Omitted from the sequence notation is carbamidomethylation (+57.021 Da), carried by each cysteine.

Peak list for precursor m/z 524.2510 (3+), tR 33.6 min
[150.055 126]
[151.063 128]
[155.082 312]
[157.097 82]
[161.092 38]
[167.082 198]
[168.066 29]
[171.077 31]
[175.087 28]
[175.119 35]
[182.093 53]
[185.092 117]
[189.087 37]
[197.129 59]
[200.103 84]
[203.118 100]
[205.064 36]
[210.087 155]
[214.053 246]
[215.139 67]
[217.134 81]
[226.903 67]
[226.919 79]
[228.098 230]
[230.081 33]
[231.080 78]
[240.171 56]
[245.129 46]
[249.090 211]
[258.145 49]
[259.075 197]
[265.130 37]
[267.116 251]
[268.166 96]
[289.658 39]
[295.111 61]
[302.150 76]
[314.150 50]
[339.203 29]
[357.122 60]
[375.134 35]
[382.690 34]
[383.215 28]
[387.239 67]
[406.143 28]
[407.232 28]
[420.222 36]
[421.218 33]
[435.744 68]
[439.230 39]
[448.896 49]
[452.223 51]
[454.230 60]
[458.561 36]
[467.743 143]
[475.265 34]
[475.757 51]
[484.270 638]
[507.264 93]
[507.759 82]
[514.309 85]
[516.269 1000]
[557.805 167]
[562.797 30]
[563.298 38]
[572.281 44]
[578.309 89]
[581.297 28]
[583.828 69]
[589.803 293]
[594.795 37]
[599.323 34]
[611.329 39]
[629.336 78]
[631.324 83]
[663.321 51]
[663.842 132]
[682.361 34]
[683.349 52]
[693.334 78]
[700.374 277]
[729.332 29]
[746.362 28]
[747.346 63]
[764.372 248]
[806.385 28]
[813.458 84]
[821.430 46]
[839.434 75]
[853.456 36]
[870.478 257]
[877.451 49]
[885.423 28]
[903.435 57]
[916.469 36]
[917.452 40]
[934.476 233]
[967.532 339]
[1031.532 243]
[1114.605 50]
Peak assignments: 578.31: y4, 289.66: y4^2, 693.33: y5, 764.37: y6, 382.69: y6^2, 877.45: y7, 439.23: y7^2, 934.48: y8, 467.74: y8^2, 1031.53: y9, 516.27: y9^2, 663.32: y11^2, 258.15: y2-NH3, 514.31: y4-CH4SO, 629.34: y5-CH4SO, 700.37: y6-CH4SO, 746.36: y6-H2O, 747.35: y6-NH3, 813.46: y7-CH4SO, 407.23: y7-CH4SO^2, 870.48: y8-CH4SO, 916.47: y8-H2O, 917.45: y8-NH3, 435.74: y8-CH4SO^2, 967.53: y9-CH4SO, 484.27: y9-CH4SO^2, 507.26: y9-H2O^2, 507.76: y9-NH3^2, 631.32: y11-CH4SO^2, 228.10: b3-H2O, 268.17: PGI internal, 339.20: PGIA internal, 454.23: PGIAD internal
ID: GSTMYPGIADRM[Oxidation]QK, 99%
Chemical formula: C65H107N19O22S2 | Precursor error: +2.0 ppm | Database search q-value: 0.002 | Precursor neutral mass: 1569.731 Da | Termini: one end was not made by the enzyme | Residues whose order the peaks leave open: G1-T3, M4-Y5, R11-K14

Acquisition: The peptides come from proteins digested with trypsin. Acquired on Orbitrap Exploris 480 with HCD.